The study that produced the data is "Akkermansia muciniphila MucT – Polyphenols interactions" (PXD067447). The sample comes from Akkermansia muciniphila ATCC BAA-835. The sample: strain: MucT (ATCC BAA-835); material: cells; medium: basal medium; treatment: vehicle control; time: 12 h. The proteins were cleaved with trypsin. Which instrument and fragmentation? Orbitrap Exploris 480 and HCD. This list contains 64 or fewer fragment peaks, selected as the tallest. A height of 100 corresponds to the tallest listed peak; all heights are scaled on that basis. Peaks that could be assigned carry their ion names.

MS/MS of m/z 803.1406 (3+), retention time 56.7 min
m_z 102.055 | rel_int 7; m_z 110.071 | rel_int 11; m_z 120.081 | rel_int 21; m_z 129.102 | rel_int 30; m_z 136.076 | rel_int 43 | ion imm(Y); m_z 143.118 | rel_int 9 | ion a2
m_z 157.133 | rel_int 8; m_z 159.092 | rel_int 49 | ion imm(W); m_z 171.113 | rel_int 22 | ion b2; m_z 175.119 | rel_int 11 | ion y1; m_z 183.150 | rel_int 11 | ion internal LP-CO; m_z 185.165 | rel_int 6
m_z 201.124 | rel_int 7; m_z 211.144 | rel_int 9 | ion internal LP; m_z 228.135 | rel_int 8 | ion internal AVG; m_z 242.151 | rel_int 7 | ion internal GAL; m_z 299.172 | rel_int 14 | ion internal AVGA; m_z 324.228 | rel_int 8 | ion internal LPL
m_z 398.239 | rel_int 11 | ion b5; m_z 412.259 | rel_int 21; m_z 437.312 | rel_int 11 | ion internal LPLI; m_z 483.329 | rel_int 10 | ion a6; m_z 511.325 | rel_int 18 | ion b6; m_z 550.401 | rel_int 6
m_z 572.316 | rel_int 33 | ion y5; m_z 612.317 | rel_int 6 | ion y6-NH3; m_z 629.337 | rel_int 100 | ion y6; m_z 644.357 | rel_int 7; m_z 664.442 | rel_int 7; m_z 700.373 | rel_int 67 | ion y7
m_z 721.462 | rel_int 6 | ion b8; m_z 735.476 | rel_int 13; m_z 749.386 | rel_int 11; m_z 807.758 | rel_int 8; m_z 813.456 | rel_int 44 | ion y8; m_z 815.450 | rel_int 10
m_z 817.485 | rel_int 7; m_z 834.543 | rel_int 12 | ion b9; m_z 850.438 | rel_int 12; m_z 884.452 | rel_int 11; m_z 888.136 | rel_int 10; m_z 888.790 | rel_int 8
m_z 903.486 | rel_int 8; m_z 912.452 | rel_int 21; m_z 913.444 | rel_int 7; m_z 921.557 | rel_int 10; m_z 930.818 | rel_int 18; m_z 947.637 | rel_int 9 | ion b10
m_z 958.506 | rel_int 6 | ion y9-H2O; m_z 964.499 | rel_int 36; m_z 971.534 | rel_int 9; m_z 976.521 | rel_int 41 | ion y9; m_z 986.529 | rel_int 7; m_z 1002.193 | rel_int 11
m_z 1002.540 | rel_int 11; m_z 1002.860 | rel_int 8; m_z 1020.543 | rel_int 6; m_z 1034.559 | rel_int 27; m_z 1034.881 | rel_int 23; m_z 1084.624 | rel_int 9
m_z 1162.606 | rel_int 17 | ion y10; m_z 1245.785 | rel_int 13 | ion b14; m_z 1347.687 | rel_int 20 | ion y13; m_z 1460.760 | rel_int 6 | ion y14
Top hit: VAVGALPLILLGGAWYLAGPQTAR
Assignment confidence: 0.90
Formula: C114H183N29O28
Calculated monoisotopic mass: 2406.3787 Da
Bonds covered: 14 of 23
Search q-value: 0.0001
Protein match: Eight transmembrane protein EpsH (Amuc_1470, B2UL19)
Residues: 114-137
Protein's organism: Akkermansia muciniphila
Precursor neutral mass: 2406.400 Da
Residues whose order the peaks leave open: V1-A2, V3-A5, P7-L8, G12-A14, P20-A23